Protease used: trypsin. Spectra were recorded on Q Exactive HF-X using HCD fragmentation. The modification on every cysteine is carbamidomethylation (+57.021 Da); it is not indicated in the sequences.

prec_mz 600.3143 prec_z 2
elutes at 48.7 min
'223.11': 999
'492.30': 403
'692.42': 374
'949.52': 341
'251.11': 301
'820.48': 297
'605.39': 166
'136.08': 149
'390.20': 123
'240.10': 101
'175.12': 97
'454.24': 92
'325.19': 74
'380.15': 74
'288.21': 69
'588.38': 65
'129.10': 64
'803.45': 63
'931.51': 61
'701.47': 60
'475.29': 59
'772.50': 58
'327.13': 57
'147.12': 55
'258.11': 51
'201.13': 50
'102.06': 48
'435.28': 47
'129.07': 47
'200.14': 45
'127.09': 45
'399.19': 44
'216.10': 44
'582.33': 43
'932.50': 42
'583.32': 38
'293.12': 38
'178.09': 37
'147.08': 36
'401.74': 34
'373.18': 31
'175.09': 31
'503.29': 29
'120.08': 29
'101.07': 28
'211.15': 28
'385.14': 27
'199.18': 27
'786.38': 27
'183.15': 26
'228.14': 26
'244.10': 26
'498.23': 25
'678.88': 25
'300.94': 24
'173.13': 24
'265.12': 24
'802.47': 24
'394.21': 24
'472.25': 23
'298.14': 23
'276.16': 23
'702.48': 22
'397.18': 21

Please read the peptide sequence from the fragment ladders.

In neutral form, the 2+ precursor at m/z 600.3143 has a mass of 1198.614 Da.

y fragments, read from the C-terminus, starting with one water and one proton (19.018):
y1 175.12: +156.10 = R
y2 288.21: +113.09 = L/I
y3 435.28: +147.07 = F
y4 492.30: +57.02 = G
y5 605.39: +113.09 = L/I
y6 692.42: +87.03 = S
y7 820.48: +128.06 = Q
y8 949.52: +129.04 = E
Gap from the last y ion to MH+: 250.10 = a gap that fits S + Y (order open)

b-ion series, N-terminus onward, starting at 1.007 (a proton):
b2 251.11: +250.10 = a gap that fits S + Y (order open)
b3 380.15: +129.04 = E

Combined: (250.10 Da)EQSLGFLR. These steps give only the mass of each gap. Read L as L or I.

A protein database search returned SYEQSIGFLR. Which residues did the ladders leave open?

SY weighs 250.095, for the gap of 250.10.
Peptide mass: 1198.598 Da (calculated).

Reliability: confident, 99%
Peak assignments:
175.12 → y1
288.21 → y2
435.28 → y3
492.30 → y4
605.39 → y5
692.42 → y6
820.48 → y7
949.52 → y8
251.11 → b2
380.15 → b3
802.47 → y7-18
803.45 → y7-17
401.74 → y7-18^2+
931.51 → y8-18
932.50 → y8-17
223.11 → a2
173.13 → int(SI-28)
201.13 → int(SI)
216.10 → int(QS)
240.10 → int(EQ-18)
258.11 → int(EQ)
265.12 → int(YE-28)
293.12 → int(YE)
101.07 → imm. Q
102.06 → imm. E
120.08 → imm. F
136.08 → imm. Y